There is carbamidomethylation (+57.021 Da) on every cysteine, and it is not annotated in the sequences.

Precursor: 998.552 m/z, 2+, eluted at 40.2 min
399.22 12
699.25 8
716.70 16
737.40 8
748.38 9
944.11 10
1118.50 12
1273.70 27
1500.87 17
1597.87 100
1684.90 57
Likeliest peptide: PTLSPNLNTLELIEASGVK, 0.60
Annotation: 399.22 = b4; 1273.70 = y12; 1597.87 = y15; 1684.90 = y16

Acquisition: Sampled organism(s): Arabidopsis thaliana. The sample: strain: Col-0; time: 2.5 weeks growth; medium: soil, 16 hour photoperiod. Digestion protease: trypsin. Analysis was carried out on Q Exactive.